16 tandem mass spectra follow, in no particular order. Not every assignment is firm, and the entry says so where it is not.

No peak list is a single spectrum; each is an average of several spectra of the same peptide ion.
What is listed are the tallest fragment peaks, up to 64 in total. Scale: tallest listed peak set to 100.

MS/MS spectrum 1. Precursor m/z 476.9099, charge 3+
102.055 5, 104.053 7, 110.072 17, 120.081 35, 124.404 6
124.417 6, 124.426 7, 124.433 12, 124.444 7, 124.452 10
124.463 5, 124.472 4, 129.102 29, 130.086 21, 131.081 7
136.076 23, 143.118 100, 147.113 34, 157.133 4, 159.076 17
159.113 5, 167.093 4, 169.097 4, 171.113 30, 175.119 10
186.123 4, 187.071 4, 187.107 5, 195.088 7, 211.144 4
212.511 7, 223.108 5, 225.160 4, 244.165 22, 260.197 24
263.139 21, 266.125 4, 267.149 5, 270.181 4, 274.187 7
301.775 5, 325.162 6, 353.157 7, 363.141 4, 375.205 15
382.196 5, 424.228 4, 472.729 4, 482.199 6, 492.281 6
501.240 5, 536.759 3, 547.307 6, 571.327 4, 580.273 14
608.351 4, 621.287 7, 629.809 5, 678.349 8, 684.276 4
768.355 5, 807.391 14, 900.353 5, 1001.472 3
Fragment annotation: Imm-E = 102.055, Imm-M = 104.053, Imm-H = 110.072, y1-H2O = 129.102, y1-NH3 = 130.086, int AS-CO = 131.081, a2 = 143.118, y1 = 147.113, int AS = 159.076, int V(ox)A-CO = 159.113, int GH-CO = 167.093, b2 = 171.113, int V(ox)A = 187.107, int GH = 195.088, y2 = 260.197, int AGH = 266.125, y8 2+ = 472.729, y9 2+ = 501.240, y10 2+ = 536.759, y5 = 547.307, y12 2+ = 629.809, y6 = 678.349, y7 = 807.391, y9 = 1001.472
Matches:
1. GLV(ox)AAGHEMASELK | 99%
Cleavages seen: 9 of 13
Order taken from the database: G1-L2, V3-A4, A10-E12

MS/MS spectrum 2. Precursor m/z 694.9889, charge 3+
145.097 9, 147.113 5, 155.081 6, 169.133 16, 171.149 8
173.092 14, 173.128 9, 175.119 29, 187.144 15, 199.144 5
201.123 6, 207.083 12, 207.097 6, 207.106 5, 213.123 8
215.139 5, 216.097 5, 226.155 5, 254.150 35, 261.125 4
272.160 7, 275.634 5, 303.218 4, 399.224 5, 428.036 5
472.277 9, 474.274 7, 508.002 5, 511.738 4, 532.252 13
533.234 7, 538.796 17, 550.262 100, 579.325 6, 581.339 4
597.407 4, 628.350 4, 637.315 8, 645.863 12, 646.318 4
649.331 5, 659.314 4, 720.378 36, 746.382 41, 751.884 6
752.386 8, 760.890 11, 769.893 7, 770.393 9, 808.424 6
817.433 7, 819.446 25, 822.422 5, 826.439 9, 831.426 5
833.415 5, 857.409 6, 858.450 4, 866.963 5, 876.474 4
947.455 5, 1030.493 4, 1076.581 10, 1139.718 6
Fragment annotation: a2 = 145.097, b2-H2O = 155.081, b2 = 173.092, int TV-CO = 173.128, y1 = 175.119, int TV = 201.123, b3-H2O = 254.150, int PY = 261.125, b3 = 272.160, y4 2+ = 275.634, y4-H2O = 532.252, y4-NH3 = 533.234, y4 = 550.262, b6 = 579.325, y5 = 649.331, y6 = 746.382, y15-H3PO4 2+ = 857.409
Matches:
1. ATVLGHIQR(ph)GGS(ph)PVPYDR | 60%
2. AT(ph)VLGHIQR(ph)GGSPVPYDR | 30%
Same sequence; the site is what is uncertain.

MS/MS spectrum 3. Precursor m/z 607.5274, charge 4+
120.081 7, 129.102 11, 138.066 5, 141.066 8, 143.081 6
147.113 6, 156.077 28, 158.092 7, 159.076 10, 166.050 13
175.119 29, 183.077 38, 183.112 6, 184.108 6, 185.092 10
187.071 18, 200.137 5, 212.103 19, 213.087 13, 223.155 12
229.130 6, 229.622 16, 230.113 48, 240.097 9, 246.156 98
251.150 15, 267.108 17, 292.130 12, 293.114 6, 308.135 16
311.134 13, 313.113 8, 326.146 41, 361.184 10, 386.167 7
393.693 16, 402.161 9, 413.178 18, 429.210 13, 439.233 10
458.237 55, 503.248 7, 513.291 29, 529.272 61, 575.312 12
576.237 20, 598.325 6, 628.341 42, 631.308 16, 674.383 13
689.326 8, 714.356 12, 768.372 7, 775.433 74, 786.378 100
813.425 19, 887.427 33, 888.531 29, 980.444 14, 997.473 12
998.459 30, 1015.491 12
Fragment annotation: y1-NH3 = 158.092, a2 = 159.076, y1 = 175.119, b2 = 187.071, y2-NH3 = 229.130, y4 2+ = 229.622, y2 = 246.156, b4-H2O = 313.113, y3 = 361.184, b5 = 402.161, y4 = 458.237, y5 = 529.272, y6 = 628.341, y8 = 813.425
Matches:
1. ADSGAQSNNGQANAAADAGQVAPDAR | 90%
Cleavages seen: 9 of 25
Order taken from the database: A1-D2, S3-A5, Q6-A18, G19-Q20

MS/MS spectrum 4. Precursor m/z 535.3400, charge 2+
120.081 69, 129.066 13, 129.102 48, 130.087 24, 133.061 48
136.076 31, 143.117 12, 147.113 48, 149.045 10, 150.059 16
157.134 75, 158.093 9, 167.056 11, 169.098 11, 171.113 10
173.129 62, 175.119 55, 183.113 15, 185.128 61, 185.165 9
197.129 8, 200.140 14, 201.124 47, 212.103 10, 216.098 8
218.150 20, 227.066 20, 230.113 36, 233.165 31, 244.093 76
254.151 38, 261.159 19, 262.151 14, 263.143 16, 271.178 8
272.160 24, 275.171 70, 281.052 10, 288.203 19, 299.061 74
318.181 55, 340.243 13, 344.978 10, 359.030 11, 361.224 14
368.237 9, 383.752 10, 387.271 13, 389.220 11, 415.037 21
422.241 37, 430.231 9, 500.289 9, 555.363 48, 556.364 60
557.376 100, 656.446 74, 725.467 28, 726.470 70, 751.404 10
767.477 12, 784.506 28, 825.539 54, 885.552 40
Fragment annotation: a2 = 157.134, y1-NH3 = 158.093, y1 = 175.119, b2 = 185.128, y2-NH3 = 271.178, y2 = 288.203, y3 = 387.271, y5 = 557.376, y6 = 656.446, y7-NH3 = 767.477, y7 = 784.506, y8 = 885.552
Matches:
1. ALTQVGLVLR | 99%
Cleavages seen: 7 of 9
Order taken from the database: A1-L2, G6-L7

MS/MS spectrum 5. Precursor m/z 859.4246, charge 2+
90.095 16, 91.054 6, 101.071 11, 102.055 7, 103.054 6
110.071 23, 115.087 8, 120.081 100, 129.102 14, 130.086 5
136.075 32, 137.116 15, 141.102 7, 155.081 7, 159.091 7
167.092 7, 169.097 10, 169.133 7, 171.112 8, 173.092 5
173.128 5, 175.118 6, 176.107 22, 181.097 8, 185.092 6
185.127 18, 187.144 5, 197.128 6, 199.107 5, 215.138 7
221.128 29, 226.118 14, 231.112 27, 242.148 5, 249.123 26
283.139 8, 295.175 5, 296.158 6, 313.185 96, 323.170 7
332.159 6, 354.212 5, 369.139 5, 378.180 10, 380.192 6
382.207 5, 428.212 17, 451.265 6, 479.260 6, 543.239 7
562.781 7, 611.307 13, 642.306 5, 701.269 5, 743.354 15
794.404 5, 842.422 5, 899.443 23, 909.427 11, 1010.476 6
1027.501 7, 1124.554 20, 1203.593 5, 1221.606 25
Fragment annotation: Imm-Q = 101.071, Imm-F = 120.081, int TP-CO = 171.112, int TP-H2O = 181.097, y1 = 185.127, int TP = 199.107, a2 = 221.128, int PQ = 226.118, b2-H2O = 231.112, b2 = 249.123, int PQG = 283.139, y2-H2O = 295.175, y2-NH3 = 296.158, y2 = 313.185, int PPQ = 323.170, b3-H2O = 378.180, int PPQG = 380.192, int PQGV = 382.207, y3 = 428.212, int PPQGV = 479.260, y4 = 543.239, y10 2+ = 562.781, y11 2+ = 611.307, y5 = 642.306, y6 = 743.354, y7 = 842.422, y8 = 899.443, y9-NH3 = 1010.476, y9 = 1027.501, y10 = 1124.554, y11-H2O = 1203.593, y11 = 1221.606
Matches:
1. FTFTPPQGVTVDDQR(+10) | 99%
Cleavages seen: 12 of 14
Order taken from the database: F1-T2, F3-T4

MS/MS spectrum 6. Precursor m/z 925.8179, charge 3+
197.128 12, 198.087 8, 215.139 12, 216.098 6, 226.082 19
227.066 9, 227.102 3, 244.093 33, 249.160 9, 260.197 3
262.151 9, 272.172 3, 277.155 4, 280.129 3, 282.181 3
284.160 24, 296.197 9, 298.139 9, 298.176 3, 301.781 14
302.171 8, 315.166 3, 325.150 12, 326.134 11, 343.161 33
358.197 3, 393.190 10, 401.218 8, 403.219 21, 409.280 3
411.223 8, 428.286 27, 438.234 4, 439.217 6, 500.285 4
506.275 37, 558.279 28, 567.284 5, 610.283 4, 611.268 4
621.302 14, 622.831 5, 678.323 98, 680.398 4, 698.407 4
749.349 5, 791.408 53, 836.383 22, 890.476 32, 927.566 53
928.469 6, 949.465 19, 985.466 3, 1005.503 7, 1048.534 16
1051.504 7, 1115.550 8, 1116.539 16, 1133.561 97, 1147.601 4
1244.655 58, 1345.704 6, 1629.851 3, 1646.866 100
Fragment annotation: b2 = 197.128, int GAS-H2O = 198.087, int GAS = 216.098, y2 = 262.151, int GASV = 315.166, int QDV = 343.161, y3 = 393.190, y4 = 506.275, y10-H2O 2+ = 558.279, y10 2+ = 567.284, y5 = 621.302, y6 = 678.323, y7 = 791.408, y8 = 890.476, y9 = 1005.503, y10-H2O = 1115.550, y10-NH3 = 1116.539, y10 = 1133.561
Matches:
1. VPMNIVAQRYGASVRQDVLGDLMSR | 90%
Cleavages seen: 10 of 24
Order taken from the database: V1-P2, M3-R15, S24-R25

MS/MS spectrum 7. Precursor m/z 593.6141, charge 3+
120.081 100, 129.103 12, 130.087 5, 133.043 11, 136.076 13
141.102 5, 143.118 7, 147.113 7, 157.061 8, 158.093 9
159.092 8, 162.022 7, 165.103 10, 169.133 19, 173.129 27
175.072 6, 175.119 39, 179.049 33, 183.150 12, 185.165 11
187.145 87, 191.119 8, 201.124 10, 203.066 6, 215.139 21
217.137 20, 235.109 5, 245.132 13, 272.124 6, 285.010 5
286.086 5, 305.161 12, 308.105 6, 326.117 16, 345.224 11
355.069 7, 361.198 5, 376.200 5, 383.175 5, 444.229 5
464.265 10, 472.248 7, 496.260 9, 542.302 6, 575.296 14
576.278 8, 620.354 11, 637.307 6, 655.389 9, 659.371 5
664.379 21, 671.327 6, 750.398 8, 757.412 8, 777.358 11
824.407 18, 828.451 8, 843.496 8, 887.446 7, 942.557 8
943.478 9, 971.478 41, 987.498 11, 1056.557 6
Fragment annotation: Imm-F = 120.081, y1-NH3 = 158.093, a2 = 175.072, y1 = 175.119, b2 = 203.066, y5 = 620.354, y11-NH3 2+ = 671.327, y6 = 757.412, y7 = 828.451, y8 = 943.478, y9 = 1056.557
Matches:
1. SDFAQM(carb)LDAHANFLR | 99%
Cleavages seen: 7 of 14
Order taken from the database: S1-D2, F3-M6, A11-L14

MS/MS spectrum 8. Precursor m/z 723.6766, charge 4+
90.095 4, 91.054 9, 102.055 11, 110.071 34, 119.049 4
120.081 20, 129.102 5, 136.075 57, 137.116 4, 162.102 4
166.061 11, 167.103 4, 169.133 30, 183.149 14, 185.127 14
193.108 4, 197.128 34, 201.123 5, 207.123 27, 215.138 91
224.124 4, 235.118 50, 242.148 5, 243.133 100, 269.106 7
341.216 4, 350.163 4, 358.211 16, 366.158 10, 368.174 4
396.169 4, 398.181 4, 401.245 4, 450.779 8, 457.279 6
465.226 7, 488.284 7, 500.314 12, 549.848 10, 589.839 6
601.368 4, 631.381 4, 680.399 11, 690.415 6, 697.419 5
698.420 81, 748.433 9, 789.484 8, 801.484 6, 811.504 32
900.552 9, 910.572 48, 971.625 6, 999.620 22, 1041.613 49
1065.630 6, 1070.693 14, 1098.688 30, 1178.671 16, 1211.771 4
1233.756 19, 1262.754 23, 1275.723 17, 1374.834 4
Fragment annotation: Imm-E = 102.055, Imm-H = 110.071, Imm-F = 120.081, Imm-Y = 136.075, int PV-CO = 169.133, y1 = 185.127, int PV = 197.128, int PH-CO = 207.123, a2 = 215.138, int PH = 235.118, y2 = 242.148, b2 = 243.133, int HM = 269.106, y3 = 341.216, int PLF = 358.211, int PHM = 366.158, int HMV = 368.174, int YPH = 398.181, int PLFV = 457.279, int PHMV = 465.226, y4 = 488.284, y10 2+ = 589.839, y5 = 601.368, int PLR(+10)DVV = 690.415, y6 = 698.420, y7 = 811.504, y8 = 910.572, y9 = 1041.613, y10 = 1178.671, y11 = 1275.723
Matches:
1. IEIPVLPLR(+10)DVVVYPHMVIPLFVGR(+10) | 99%
Cleavages seen: 12 of 24
Order taken from the database: I1-E2, I3-Y14

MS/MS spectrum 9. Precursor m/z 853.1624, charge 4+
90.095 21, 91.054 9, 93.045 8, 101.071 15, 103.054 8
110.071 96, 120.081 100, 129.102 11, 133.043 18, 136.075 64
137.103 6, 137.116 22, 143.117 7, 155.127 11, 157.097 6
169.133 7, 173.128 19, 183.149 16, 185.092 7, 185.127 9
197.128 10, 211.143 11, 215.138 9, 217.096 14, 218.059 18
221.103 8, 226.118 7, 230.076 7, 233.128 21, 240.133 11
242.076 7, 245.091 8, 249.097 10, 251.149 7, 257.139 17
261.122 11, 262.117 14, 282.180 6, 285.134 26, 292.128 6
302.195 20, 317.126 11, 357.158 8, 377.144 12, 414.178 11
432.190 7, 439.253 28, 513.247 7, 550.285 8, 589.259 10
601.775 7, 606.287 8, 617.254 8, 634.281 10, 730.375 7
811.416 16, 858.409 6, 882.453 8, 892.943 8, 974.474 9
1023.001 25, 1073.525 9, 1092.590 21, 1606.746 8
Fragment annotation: Imm-Q = 101.071, Imm-H = 110.071, Imm-F = 120.081, int VG-CO = 129.102, Imm-Y = 136.075, y1-H2O = 137.116, y1 = 155.127, int VG = 157.097, int PS = 185.092, int LT-H2O = 197.128, int LT = 215.138, int ND = 230.076, int PY-CO = 233.128, b2-NH3 = 245.091, int HF-CO = 257.139, int PY = 261.122, b2 = 262.117, int HF = 285.134, int YQ = 292.128, y2 = 302.195, b3 = 377.144, y3 = 439.253, y4-NH3 = 550.285, a6 = 606.287, b6-NH3 = 617.254, b6 = 634.281, y5 = 730.375, y13 2+ = 811.416, y14 2+ = 892.943, y15 2+ = 974.474, y16 2+ = 1023.001, y17 2+ = 1073.525
Matches:
1. FNDSGIVGC(cm)LTVTPYYNR(+10)PSQEGLYQHFK(+8) | 90%
Cleavages seen: 12 of 28
Order taken from the database: F1-N2, S4-I6, V7-V12, N17-L24, Y25-Q26

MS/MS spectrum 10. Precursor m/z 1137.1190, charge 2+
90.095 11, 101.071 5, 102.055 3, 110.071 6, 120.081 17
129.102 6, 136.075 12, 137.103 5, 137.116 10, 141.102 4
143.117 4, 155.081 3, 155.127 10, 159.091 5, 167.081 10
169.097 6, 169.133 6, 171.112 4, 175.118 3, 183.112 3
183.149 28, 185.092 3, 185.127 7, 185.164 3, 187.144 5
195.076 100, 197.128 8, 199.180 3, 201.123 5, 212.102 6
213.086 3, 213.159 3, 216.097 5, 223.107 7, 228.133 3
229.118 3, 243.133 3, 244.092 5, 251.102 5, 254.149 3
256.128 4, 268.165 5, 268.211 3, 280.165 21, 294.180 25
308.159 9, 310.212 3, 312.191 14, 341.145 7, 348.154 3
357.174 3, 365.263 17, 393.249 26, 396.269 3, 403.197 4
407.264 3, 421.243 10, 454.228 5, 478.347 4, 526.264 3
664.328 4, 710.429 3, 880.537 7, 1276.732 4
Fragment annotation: Imm-E = 102.055, Imm-F = 120.081, Imm-Y = 136.075, y1-H2O = 137.116, y1 = 155.127, a2 = 223.107, b2 = 251.102, y2 = 268.211, b3 = 348.154, y3 = 365.263, y4 = 478.347, y8 = 880.537
Matches:
1. SYPITIASGLFNEPASFLPLK(+8) | 90%
Cleavages seen: 7 of 20
Order taken from the database: S1-Y2, I4-E13, P14-F17

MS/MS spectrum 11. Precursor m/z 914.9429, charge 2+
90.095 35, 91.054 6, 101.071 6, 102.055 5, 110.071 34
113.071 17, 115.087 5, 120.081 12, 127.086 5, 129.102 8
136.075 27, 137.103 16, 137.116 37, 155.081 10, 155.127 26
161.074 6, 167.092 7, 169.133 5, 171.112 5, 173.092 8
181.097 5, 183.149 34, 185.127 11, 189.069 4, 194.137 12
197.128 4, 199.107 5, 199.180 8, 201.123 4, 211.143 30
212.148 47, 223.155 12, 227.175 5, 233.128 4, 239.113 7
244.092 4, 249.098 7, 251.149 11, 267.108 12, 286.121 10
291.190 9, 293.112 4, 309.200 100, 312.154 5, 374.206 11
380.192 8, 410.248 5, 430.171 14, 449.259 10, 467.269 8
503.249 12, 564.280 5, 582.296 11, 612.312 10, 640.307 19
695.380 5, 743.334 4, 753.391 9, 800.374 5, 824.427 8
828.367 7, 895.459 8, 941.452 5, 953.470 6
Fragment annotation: Imm-E = 102.055, Imm-H = 110.071, Imm-Y = 136.075, a2 = 161.074, b2 = 189.069, b3 = 286.121, y8-NH3 = 800.374, b7 = 828.367, b8 = 941.452
Matches:
1. GMPLYEHIAELN(deam)GTPGK(deam) | 90%
Cleavages seen: 4 of 16
Order taken from the database: G1-M2, L4-H7, A9-K17

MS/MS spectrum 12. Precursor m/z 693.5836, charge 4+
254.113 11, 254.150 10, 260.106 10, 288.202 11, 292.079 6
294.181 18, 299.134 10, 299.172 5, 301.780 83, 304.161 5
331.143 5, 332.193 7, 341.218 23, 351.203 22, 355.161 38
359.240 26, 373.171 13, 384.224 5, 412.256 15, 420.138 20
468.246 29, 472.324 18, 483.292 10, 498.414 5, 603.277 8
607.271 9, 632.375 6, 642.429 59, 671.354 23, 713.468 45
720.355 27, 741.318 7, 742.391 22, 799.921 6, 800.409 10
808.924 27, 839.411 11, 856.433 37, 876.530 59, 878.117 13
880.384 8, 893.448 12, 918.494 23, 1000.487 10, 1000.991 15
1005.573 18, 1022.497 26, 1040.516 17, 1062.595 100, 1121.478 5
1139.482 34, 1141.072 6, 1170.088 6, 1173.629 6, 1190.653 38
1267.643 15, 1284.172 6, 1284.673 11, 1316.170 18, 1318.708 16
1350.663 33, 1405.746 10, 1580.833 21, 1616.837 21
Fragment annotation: b3-H2O = 254.150, int VC(cam) = 260.106, y2 = 288.202, int PNS = 299.134, int AVC(cam) = 331.143, y3 = 359.240, y4 = 472.324, b6-H2O = 603.277, y6 = 642.429, y7 = 713.468, b7 = 720.355, y16-H2O 2+ = 799.921, y16-NH3 2+ = 800.409, y16 2+ = 808.924, y8 = 876.530, b8 = 880.384, y9 = 1005.573, y10 = 1062.595, y11-NH3 = 1173.629, y11 = 1190.653, y13 = 1318.708, y14 = 1405.746, y16 = 1616.837
Matches:
1. LTGYDAVC(cam)M(ox)QPNSGAQGEYAGLLAIR | 99%
Cleavages seen: 14 of 25
Order taken from the database: L1-V7, M9-Q10, P11-N12, G14-A15, G21-L22, I25-R26

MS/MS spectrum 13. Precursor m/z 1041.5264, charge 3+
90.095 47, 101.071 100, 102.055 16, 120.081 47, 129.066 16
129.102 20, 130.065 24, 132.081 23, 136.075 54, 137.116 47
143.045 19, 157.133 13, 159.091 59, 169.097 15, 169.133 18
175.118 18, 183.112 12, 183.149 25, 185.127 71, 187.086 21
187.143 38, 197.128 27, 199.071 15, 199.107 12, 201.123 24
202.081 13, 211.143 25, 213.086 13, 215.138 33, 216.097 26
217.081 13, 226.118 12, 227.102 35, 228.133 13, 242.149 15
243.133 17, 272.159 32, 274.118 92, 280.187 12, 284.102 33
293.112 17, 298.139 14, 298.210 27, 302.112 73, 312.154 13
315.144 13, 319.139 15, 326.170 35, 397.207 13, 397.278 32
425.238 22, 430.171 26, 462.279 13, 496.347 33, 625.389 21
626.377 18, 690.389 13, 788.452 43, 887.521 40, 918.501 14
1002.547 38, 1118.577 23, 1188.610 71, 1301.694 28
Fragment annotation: Imm-Q = 101.071, Imm-E = 102.055, Imm-Y = 136.075, Imm-W = 159.091, y1 = 185.127, int DT-H2O = 199.071, int PE-CO = 199.107, int SQ = 216.097, int DT = 217.081, int QP = 226.118, int PE = 227.102, int QL = 242.149, a2 = 274.118, b2-H2O = 284.102, int YE = 293.112, y2 = 298.210, b2 = 302.112, int WQ = 315.144, int PEV = 326.170, y3 = 397.278, b3 = 430.171, int PEVK(+8) = 462.279, y4 = 496.347, y5 = 625.389, int PEVK(+8)LD = 690.389, y6 = 788.452, y7 = 887.521, y8 = 1002.547, y10 = 1188.610, y11 = 1301.694
Matches:
1. DWQPEVK(+8)LDLDTASSQLADDVYEVVLR(+10) | 90%
Cleavages seen: 12 of 26
Order taken from the database: D1-W2, P4-Q16, A18-D19

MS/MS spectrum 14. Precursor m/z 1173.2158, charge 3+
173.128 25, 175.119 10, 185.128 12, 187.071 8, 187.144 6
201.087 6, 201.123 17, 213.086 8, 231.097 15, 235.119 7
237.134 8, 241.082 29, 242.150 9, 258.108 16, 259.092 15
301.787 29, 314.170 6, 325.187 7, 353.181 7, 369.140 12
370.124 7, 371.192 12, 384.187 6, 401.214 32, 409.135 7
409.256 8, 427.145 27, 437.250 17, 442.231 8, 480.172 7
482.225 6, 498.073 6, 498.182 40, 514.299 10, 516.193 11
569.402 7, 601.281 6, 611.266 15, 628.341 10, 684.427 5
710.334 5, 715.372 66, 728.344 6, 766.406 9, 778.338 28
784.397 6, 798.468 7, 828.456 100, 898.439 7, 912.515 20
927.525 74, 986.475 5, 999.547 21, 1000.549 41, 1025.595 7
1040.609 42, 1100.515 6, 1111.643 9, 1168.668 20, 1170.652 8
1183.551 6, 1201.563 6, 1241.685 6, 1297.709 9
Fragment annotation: y1 = 175.119, int GAL = 242.150, int EGA = 258.108, int NLP = 325.187, int EGAL = 371.192, y3-NH3 = 384.187, y3 = 401.214, y4 = 514.299, y5 = 628.341, y6 = 715.372, y7 = 828.456, y8 = 927.525, y9 = 1040.609, y10 = 1111.643, y11 = 1168.668, y12 = 1297.709
Matches:
1. LVS(ph)VY(ph)INDEPWTAWKEEEGALVISNLPER | 40%
2. LVS(ph)VYINDEPWT(ph)AWKEEEGALVISNLPER | 25%
3. LVSVY(ph)INDEPWT(ph)AWKEEEGALVISNLPER | 25%
Same sequence; the site is what is uncertain.

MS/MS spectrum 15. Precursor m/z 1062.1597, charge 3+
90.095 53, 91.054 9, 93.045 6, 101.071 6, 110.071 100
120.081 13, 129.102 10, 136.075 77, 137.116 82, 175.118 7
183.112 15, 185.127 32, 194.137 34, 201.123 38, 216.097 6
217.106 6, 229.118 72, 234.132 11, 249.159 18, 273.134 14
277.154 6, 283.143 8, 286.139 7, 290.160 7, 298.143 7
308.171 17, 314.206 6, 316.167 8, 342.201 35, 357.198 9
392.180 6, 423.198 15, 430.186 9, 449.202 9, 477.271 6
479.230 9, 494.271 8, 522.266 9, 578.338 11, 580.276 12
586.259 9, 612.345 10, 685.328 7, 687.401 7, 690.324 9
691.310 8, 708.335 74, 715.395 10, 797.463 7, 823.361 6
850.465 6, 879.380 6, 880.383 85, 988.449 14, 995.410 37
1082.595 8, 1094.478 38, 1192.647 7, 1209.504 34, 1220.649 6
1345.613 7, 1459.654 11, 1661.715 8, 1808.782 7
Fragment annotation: Imm-Q = 101.071, Imm-H = 110.071, Imm-F = 120.081, Imm-Y = 136.075, y1 = 185.127, int GK(+8) = 194.137, a2 = 201.123, b2 = 229.118, int LY-CO = 249.159, int LY = 277.154, int DGL = 286.139, int GLH = 308.171, a3 = 314.206, y2 = 316.167, b3 = 342.201, int YGK(+8) = 357.198, int DLY = 392.180, int DGLH = 423.198, int DLYG = 449.202, y3 = 479.230, y4 = 580.276, y5-H2O = 690.324, y5-NH3 = 691.310, y5 = 708.335, b7 = 797.463, y6 = 823.361, y7 = 880.383, y8 = 995.410, b10 = 1082.595
Matches:
1. LDLYGK(+8)VDGLHYFSDNKSEDGDQTYMR(+10) | 90%
Cleavages seen: 12 of 26
Order taken from the database: L1-D2, Y4-V7, D8-L10, H11-E19

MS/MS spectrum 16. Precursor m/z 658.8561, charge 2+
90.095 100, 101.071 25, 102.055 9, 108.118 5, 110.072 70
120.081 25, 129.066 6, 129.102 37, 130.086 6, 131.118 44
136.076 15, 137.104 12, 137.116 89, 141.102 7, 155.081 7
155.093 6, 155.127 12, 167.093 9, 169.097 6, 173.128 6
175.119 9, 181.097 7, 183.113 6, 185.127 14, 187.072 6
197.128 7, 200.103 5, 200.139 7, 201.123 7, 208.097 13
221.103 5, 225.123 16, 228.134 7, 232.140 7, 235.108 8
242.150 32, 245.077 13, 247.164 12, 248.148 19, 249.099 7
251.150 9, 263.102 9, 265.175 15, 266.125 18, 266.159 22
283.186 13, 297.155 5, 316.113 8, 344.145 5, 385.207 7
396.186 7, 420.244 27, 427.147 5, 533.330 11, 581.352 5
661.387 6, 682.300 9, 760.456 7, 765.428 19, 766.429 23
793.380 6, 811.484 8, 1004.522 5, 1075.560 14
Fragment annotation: Imm-Q = 101.071, Imm-E = 102.055, Imm-H = 110.072, y1-H2O = 137.116, y1 = 155.127, b2-NH3 = 225.123, b2 = 242.150, y2-H2O = 265.175, y2-NH3 = 266.159, y2 = 283.186, int ADE = 316.113, int DEV = 344.145, y3 = 420.244, y4 = 533.330, y5 = 661.387, y6 = 760.456, y8 = 1004.522, y9 = 1075.560
Matches:
1. LQADEVQLHQK(+8) | 99%
Cleavages seen: 8 of 10
Order taken from the database: L1-Q2, D4-E5

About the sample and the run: Source species: Escherichia coli. Ions fragmented via HCD.